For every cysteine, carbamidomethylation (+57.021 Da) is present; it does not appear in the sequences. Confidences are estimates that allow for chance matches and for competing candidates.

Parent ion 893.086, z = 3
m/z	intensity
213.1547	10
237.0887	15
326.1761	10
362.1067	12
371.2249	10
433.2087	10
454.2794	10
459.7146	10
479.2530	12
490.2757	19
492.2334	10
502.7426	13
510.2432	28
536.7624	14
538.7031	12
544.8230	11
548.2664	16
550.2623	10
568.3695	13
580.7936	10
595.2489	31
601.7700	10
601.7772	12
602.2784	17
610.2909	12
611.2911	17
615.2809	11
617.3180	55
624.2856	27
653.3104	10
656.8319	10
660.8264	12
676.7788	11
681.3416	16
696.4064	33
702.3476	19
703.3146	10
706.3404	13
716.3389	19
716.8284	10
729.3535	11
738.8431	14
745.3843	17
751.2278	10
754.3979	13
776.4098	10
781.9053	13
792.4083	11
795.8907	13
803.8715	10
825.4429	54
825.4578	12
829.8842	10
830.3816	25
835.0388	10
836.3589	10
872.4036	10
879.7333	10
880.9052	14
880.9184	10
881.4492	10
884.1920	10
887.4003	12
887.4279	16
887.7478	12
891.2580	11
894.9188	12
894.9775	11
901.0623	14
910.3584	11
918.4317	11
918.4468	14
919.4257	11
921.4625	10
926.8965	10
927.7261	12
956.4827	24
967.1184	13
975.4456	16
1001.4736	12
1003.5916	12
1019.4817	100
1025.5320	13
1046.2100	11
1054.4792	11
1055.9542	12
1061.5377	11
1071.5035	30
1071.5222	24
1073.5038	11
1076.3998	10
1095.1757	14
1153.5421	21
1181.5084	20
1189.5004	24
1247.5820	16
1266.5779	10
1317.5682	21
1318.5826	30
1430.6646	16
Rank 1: GRLYPDTDTPMIDMDMEEIHGLK 0.99
Modifications: none | Formula: C114H181N29O39S3 | Monoisotopic mass: 2676.2234 Da | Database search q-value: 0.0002 | From protein: Glutamyl-tRNA(Gln) amidotransferase subunit E (gatE, A0ABY6HRA0)
Assigned peaks: 454.2794 y4, 459.7146 b8(2+), 490.2757 b4, 510.2432 b9(2+), 550.2623 b10-NH3(2+), 601.7772 y10(2+), 602.2784 y10(2+)+i, 615.2809 b11-H2O(2+), 624.2856 b11(2+), 696.4064 y6, 702.3476 b6, 729.3535 b13-H2O(2+), 803.8715 b14(2+), 825.4429 y7, 829.8842 y14(2+), 887.4003 parent-NH3(3+), 918.4317 b8, 926.8965 b16(2+), 956.4827 y8, 1001.4736 b9-H2O, 1019.4817 b9, 1054.4792 y9-NH3, 1055.9542 b18(2+), 1071.5222 y9, 1247.5820 b11, 1317.5682 y11, 1318.5826 y11+i, 1430.6646 y12

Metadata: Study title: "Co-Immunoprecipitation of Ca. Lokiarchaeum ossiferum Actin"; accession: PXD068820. The sample derives from Candidatus Lokiarchaeum ossiferum. Mild formaldehyde crosslinking, detergent lysis, anti-Lokiactin or IgG magnetic-bead IP; on-bead LysC/trypsin digestion, C18 StageTips; nanoLC (Aurora C18, 60 min gradient) on timsTOF HT in DDA-PASEF mode; FragPipe label-free quantification. Sample details: material: formaldehyde-crosslinked cell lysate; treatment: IgG beads (control); extract: immunoprecipitation, on-bead digest. The proteins underwent trypsin digestion. Measurements were performed with timsTOF HT as the instrument.